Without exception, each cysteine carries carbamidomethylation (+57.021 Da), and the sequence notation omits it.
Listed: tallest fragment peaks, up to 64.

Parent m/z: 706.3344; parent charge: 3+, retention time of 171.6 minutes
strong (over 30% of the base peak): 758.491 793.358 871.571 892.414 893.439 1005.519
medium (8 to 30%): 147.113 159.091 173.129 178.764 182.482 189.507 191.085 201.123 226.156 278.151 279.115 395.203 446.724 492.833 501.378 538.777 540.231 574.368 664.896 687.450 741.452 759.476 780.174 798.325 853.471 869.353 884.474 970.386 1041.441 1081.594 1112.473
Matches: {"[Carbamyl]-IHTPWDVLAATAEEMMMK": "fairly high, 85%"}
PTMs: carbamylation on the N-terminus | Formula: C92H145N23O28S3 | Protein: Anoctamin (NEMVEDRAFT_v1g30680, A7RKU9) | Precursor neutral mass: 2115.981 Da
Fragment annotation: 147.113 y1 | 159.091 immonium W | 278.151 y2 | 395.203 b3 | 446.724 b7 2+ | 538.777 b9 2+ | 540.231 y4 | 793.358 b6 | 798.325 y6 | 869.353 y7 | 892.414 b7 | 970.386 y8 | 1005.519 b8 | 1041.441 y9 | 1112.473 y10

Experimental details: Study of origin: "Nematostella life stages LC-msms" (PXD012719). The biological source of the sample is Nematostella vectensis. The protease here was trypsin. For these measurements the instrument was Q Exactive and fragmentation was done by HCD.